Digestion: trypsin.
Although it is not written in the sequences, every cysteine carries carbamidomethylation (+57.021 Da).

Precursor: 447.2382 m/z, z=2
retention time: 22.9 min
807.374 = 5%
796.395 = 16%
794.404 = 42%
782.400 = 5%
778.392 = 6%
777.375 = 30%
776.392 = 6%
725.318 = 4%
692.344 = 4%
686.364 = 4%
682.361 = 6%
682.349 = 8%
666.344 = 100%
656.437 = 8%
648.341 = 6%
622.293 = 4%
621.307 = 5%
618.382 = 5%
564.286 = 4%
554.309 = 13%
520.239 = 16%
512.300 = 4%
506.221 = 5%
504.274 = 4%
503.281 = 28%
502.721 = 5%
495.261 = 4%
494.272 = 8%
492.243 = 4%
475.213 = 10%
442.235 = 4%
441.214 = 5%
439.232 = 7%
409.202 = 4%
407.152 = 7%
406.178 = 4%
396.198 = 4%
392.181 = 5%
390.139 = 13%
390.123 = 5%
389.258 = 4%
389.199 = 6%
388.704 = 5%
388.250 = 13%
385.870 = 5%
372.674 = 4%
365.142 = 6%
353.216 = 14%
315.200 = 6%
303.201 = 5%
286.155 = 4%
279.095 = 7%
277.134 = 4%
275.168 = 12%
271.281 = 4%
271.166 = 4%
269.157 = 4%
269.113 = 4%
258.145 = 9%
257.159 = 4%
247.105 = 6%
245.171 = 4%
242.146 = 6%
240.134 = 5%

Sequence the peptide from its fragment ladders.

The precursor m/z of 447.2382 at charge 2+ translates to a neutral mass of 892.462 Da.

y series, reading in from the C-terminus, initial value water plus a proton (19.018):
y2 275.168: +256.150 = possibly K + Q (order not shown)
y3 388.250: +113.082 = L/I
y4 503.281: +115.031 = D
y5 666.344: +163.063 = Y
y6 794.404: +128.060 = Q
Whole peptide (MH+) minus the last y ion: 99.07 = V

What the steps support is VQYDL<256.150>; they leave the rest open. I and L are not distinguished.

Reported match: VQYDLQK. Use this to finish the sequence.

Gap 256.150 -> QK (256.154)
Total: 892.465 Da calculated, 892.462 Da from the precursor.

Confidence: 0.99
Peaks accounted for: y5 666.344, y6 794.404, y6-NH3 777.375, y4 503.281, QYDL internal 520.239, y3 388.250, y2 275.168, y2-NH3 258.145, YD internal 279.095, QYD internal 407.152, y6-H2O 776.392, y6-NH3(2+) 389.199, y5-H2O 648.341, b4 506.221, YDL internal 392.181, y6-H2O(2+) 388.704, y2-H2O 257.159